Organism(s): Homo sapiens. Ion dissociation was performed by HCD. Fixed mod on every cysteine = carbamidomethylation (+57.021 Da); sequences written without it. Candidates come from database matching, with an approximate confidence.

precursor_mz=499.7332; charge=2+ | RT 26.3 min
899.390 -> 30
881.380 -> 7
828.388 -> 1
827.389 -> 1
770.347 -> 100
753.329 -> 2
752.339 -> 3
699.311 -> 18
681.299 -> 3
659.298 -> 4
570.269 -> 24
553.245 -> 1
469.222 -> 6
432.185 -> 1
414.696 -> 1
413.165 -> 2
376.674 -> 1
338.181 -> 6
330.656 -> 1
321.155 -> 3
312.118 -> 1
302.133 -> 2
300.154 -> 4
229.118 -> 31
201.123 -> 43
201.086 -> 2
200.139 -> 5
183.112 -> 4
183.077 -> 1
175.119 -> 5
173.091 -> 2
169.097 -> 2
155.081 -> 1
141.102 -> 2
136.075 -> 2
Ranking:
- VEAETMYR, firm
Mods: none
Chemical formula: C42H67N11O15S
Calculated mass: 997.4539 Da
Intensity explained: 92%
Precursor neutral mass: 997.452 Da
Order taken from the database: none
Ions assigned: [(175.12, "y(1)"), (338.18, "y(2)"), (469.22, "y(3)"), (570.27, "y(4)"), (699.31, "y(5)"), (770.35, "y(6)"), (899.39, "y(7)"), (229.12, "b(2)"), (300.15, "b(3)"), (321.16, "y(2)-NH3"), (553.25, "y(4)-NH3"), (681.30, "y(5)-H2O"), (752.34, "y(6)-H2O"), (753.33, "y(6)-NH3"), (376.67, "y(6)-H2O 2+"), (881.38, "y(7)-H2O"), (201.12, "a(2)"), (173.09, "internal EA-CO"), (183.08, "internal EA-H2O"), (201.09, "internal EA"), (302.13, "internal AET"), (136.08, "imm(Y)")]